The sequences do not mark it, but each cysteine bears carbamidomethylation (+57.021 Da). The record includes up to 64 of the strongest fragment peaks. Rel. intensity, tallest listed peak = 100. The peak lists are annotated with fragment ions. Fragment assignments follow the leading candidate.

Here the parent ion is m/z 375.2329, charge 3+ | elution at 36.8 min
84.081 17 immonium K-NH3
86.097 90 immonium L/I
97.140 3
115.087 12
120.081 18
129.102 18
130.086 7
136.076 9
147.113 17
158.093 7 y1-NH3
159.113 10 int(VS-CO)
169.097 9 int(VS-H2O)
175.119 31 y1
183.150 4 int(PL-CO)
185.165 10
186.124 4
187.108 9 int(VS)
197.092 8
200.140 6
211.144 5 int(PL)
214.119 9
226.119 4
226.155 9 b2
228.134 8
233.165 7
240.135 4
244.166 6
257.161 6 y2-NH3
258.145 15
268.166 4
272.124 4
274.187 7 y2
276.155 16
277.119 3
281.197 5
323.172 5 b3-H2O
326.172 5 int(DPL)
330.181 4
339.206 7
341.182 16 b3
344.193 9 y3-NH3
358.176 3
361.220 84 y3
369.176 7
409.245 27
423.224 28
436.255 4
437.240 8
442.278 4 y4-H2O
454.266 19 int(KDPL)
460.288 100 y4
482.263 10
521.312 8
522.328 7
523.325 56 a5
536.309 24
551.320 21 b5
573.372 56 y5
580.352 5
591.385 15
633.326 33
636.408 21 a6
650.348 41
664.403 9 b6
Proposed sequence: PKDPLLVSVR (very strong)
Modifications: none; Calculated mass: 1122.6761 Da; Matched intensity: 59%; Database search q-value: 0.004; Measured neutral mass: 1122.677 Da; Peptide ends: one end was not made by the enzyme

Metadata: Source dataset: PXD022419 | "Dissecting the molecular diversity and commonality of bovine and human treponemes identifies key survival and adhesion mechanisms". Sample details: organism: Treponema phagedenis; material: cell pellet. enzyme=trypsin. The mass spectrometer used for acquisition was Q Exactive.